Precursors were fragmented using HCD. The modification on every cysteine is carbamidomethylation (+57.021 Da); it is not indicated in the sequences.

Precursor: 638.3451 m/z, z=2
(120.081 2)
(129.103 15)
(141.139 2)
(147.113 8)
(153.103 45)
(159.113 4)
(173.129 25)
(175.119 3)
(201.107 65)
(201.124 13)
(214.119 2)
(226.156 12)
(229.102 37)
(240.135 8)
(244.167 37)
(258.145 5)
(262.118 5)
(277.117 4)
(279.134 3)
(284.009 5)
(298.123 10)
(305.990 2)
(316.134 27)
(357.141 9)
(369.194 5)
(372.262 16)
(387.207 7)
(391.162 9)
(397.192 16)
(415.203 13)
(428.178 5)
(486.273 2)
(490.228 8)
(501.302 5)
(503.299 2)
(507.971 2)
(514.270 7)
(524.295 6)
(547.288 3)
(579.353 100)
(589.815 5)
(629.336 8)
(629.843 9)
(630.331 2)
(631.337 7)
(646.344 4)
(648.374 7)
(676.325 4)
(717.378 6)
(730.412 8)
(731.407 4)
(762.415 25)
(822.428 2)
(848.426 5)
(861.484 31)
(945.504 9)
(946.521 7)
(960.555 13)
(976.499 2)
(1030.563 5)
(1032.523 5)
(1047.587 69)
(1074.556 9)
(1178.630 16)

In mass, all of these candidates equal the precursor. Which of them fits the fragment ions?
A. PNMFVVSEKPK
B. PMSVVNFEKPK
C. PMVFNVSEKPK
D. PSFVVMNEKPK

PMSVVNFEKPK, labeled B. Per candidate, the matched b and y ions number 7 for A, 17 for B, 10 for C and 7 for D.

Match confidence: 0.99
Explained peaks: 120.081 F immonium; 129.103 y1-H2O; 147.113 y1; 201.107 a2; 214.119 internal-VN; 226.156 y2-H2O; 229.102 b2; 240.135 internal-EK-H2O; 244.167 y2; 258.145 internal-EK; 262.118 internal-NF; 277.117 internal-FE; 298.123 b3-H2O; 316.134 b3; 372.262 y3; 387.207 a4; 391.162 internal-NFE; 397.192 b4-H2O; 415.203 b4; 486.273 a5; 490.228 internal-VNFE; 501.302 y4; 514.270 b5; 524.295 y9^2; 589.815 y10^2; 629.336 precursor-H2O^2; 629.843 precursor-H2O^2 isotope; 648.374 y5; 762.415 y6; 861.484 y7; 960.555 y8; 1030.563 y9-NH3; 1032.523 b9; 1047.587 y9; 1178.630 y10